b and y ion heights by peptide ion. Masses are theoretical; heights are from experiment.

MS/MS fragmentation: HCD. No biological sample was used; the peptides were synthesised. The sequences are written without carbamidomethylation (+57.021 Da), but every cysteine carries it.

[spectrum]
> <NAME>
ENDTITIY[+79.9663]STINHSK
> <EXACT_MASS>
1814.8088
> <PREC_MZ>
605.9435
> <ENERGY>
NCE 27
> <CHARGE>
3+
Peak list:
147.113 [9.0] = y(1)
234.145 [3.0] = y(2)
244.093 [2.0] = b(2)
359.120 [2.0] = b(3)
371.204 [3.0] = y(3)
393.709 [2.0] = y(7)++
460.167 [2.0] = b(4)
485.247 [9.0] = y(4)
515.224 [17.0] = y(8)++
571.766 [23.0] = y(9)++
598.331 [6.0] = y(5)
622.290 [100.0] = y(10)++
678.832 [31.0] = y(11)++
699.378 [5.0] = y(6)
729.355 [11.0] = y(12)++
786.410 [10.0] = y(7)
786.869 [9.0] = y(13)++
787.383 [9.0] = b(7)
843.890 [3.0] = y(14)++
1029.440 [22.0] = y(8)
1142.524 [3.0] = y(9)
1243.572 [4.0] = y(10)

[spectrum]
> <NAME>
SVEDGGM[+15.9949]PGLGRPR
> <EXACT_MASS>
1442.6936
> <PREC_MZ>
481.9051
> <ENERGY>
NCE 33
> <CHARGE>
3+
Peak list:
175.119 [5.4] = y(1)
187.108 [44.7] = b(2)
272.172 [8.9] = y(2)
316.150 [3.6] = b(3)
376.730 [58.9] = y(7)++
450.248 [5.4] = y(8)++
478.758 [5.4] = y(9)++
485.294 [3.6] = y(4)
507.269 [58.9] = y(10)++
564.783 [42.8] = y(11)++
629.304 [100.0] = y(12)++
752.453 [12.5] = y(7)

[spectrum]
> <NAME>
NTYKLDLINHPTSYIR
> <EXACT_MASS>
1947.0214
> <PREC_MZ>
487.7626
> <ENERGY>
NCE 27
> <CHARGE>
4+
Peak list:
175.119 [10.0] = y(1)
216.098 [17.5] = b(2)
288.203 [5.0] = y(2)
367.533 [7.5] = y(9)+++
368.703 [82.5] = y(6)++
405.228 [7.5] = y(10)+++
437.233 [20.0] = y(7)++
451.266 [7.5] = y(3)
494.254 [100.0] = y(8)++
523.963 [30.0] = y(13)+++
538.298 [20.0] = y(4)
550.796 [90.0] = y(9)++
578.318 [82.5] = y(14)+++
607.338 [45.0] = y(10)++
612.000 [57.5] = y(15)+++
639.346 [15.0] = y(5)
664.852 [45.0] = y(11)++
721.394 [67.5] = y(12)++
735.367 [7.5] = b(6)
736.399 [70.0] = y(6)
785.441 [12.5] = y(13)++
873.458 [7.5] = y(7)
987.501 [2.5] = y(8)

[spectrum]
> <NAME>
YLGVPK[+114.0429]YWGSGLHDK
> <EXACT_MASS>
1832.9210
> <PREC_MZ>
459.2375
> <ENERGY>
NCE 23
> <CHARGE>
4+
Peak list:
147.113 [3.0] = y(1)
262.140 [3.0] = y(2)
277.155 [23.0] = b(2)
285.156 [2.0] = y(5)++
328.672 [3.0] = y(6)++
334.176 [12.0] = b(3)
354.838 [2.0] = y(9)+++
357.182 [9.0] = y(7)++
386.721 [2.0] = b(6)++
399.199 [4.0] = y(3)
433.245 [12.0] = b(4)
435.551 [1.0] = y(10)+++
450.222 [16.0] = y(8)++
467.902 [100.0] = y(11)+++
500.925 [3.0] = y(12)+++
512.283 [1.0] = y(4)
519.932 [11.0] = y(13)+++
531.754 [16.0] = y(9)++
557.626 [8.0] = y(14)+++
569.304 [5.0] = y(5)
652.823 [3.0] = y(10)++
656.336 [6.0] = y(6)
701.349 [87.0] = y(11)++
713.358 [13.0] = y(7)
750.883 [2.0] = y(12)++
772.435 [4.0] = b(6)
779.394 [2.0] = y(13)++
899.437 [2.0] = y(8)

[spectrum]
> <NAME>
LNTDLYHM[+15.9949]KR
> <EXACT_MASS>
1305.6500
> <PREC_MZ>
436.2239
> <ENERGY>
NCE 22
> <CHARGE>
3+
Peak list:
175.119 [3.0] = y(1)
228.134 [17.0] = b(2)
294.158 [2.0] = y(4)++
329.182 [1.0] = b(3)
375.689 [3.0] = y(5)++
432.231 [13.0] = y(6)++
444.209 [2.0] = b(4)
450.249 [2.0] = y(3)
489.745 [11.0] = y(7)++
540.269 [100.0] = y(8)++
587.308 [4.0] = y(4)
597.290 [97.0] = y(9)++
750.372 [3.0] = y(5)